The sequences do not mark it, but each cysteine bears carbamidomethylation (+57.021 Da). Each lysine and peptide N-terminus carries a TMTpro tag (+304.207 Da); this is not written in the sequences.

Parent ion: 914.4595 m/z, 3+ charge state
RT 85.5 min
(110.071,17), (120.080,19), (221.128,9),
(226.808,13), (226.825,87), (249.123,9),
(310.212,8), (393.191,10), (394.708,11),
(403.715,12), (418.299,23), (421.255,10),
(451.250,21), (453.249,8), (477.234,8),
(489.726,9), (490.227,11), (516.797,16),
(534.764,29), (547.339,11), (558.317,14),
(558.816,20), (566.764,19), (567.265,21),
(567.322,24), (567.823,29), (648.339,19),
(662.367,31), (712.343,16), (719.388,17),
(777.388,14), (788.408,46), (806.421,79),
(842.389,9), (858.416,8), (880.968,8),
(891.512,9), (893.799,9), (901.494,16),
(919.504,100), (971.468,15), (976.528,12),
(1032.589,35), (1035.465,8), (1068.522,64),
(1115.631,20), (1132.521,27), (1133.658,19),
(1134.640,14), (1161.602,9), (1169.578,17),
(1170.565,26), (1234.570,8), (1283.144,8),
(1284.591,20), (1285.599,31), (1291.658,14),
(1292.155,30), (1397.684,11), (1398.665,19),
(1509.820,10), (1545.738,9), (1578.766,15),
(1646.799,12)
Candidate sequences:
* IEDGSLITFLDTPGHEAFTAM(+15.99)R	leaning, 65%
* LEDGSLITFLDTPGHEAFTAM(+15.99)R	doubtful, 35%
Precursor neutral mass: 2740.357 Da
Labelled peaks (first sequence): 393.19 = y3 | 712.34 = y6 | 489.73 = y8++ | 1035.47 = y9 | 1132.52 = y10 | 566.76 = y10++ | 418.30 = b1 | 547.34 = b2 | 662.37 = b3 | 719.39 = b4 | 806.42 = b5 | 919.50 = b6 | 1032.59 = b7 | 777.39 = y7-CH4SO | 971.47 = y9-CH4SO | 1068.52 = y10-CH4SO | 534.76 = y10-CH4SO++ | 1284.59 = y12-CH4SO | 1397.68 = y13-CH4SO | 788.41 = b5-H2O | 901.49 = b6-H2O | 1115.63 = b8-H2O | 891.51 = a6 | 221.13 = internal TF-CO | 249.12 = internal TF | 477.23 = internal TFLD | 110.07 = Imm-H | 120.08 = Imm-F | 490.23 = y8++ isotope | 567.27 = y10++ isotope | 1285.60 = y12-CH4SO isotope

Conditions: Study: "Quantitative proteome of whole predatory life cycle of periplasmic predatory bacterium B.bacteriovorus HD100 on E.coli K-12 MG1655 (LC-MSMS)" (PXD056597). The sample was obtained from Bdellovibrio bacteriovorus HD100. Proteins were digested with trypsin. Instrument | Orbitrap Fusion Lumos.